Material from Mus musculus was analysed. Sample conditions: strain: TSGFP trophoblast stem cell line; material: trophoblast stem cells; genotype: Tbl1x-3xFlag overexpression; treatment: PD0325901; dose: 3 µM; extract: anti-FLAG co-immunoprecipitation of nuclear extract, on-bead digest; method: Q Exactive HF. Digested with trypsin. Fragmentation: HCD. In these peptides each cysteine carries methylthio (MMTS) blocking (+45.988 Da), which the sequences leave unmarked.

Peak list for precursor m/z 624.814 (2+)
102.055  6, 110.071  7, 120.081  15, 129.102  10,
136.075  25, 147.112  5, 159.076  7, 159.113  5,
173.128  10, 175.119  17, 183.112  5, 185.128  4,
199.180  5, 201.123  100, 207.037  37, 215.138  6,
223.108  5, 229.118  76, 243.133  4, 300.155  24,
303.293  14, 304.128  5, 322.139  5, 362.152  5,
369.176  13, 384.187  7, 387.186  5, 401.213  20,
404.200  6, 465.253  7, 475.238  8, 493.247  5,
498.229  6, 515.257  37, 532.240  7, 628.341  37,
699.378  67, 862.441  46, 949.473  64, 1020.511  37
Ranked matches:
- DLASYAINPER (99%)
Modifications: none | Molecular formula: C54H85N15O19 | Matched intensity: 81% | From protein: BEN domain-containing protein 3 (Bend3, Q6PAL0) | Position in protein: 666-676 | Taxon: Mus musculus | Neutral mass: 1247.613 Da | Order taken from the database: D1-L2, P9-E10
Peak labels: imm. E at 102.055; imm. Y at 136.075; internal AS at 159.076; y1 at 175.119; internal LA at 185.128; a2 at 201.123; b2 at 229.118; b3 at 300.155; internal ASY-H2O at 304.128; internal ASY at 322.139; b4-H2O at 369.176; y3-NH3 at 384.187; b4 at 387.186; y3 at 401.213; y8(2+) at 475.238; y4-NH3 at 498.229; y4 at 515.257; b5-H2O at 532.240; y5 at 628.341; y6 at 699.378; y7 at 862.441; y8 at 949.473; y9 at 1020.511